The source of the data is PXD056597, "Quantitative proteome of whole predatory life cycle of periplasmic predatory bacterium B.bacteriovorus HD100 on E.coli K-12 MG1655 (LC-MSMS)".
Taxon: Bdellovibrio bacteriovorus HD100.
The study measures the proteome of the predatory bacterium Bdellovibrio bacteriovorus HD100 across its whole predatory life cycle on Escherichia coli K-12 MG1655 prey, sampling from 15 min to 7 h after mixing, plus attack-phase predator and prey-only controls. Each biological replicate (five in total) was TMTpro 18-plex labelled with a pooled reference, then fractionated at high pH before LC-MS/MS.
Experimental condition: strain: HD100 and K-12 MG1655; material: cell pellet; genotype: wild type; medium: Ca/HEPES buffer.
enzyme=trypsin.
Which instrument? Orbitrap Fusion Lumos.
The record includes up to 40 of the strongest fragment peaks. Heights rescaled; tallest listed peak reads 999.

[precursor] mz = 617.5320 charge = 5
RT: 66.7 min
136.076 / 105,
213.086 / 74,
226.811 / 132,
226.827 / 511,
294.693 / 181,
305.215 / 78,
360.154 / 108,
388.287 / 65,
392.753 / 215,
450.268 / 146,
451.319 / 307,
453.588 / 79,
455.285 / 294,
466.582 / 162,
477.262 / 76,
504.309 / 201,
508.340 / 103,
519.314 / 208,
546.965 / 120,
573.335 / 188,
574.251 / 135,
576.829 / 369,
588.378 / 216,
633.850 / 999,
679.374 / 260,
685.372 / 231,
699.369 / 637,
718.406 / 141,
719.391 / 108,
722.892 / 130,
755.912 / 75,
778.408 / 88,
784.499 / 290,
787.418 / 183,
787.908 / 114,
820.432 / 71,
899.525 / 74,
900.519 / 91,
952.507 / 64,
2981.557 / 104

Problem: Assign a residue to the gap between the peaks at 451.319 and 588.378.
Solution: The observed gap, 137.059, agrees with the residue mass of histidine (H), 137.059.

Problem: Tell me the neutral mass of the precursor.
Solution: 3082.624 Da, from (m/z − 1.00728) × 5.

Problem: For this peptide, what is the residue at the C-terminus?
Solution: Lysine, symbol K.

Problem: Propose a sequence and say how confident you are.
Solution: (+304.21)-GDK(+304.21)QDNMIESPDFVDPVHK(+304.21) [high, 99%]

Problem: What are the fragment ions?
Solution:
451.319	y1
588.378	y2
294.693	y2^2+
784.499	y4
392.753	y4^2+
899.525	y5
450.268	y5^2+
573.335	y7^2+
679.374	y9^2+
722.892	y10^2+
787.418	y11^2+
477.262	b2
455.285	b3^2+
519.314	b4^2+
576.829	b5^2+
633.850	b6^2+
699.369	b7^2+
755.912	b8^2+
820.432	b9^2+
778.408	y11-H2O^2+
213.086	int(PD)
360.154	int(PDF)
574.251	int(PDFVD)
305.215	intact tag

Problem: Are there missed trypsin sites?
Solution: missed=1; after K3.

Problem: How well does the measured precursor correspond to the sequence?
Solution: The mass error is +0.7 ppm, as the calculated m/z is 617.5316.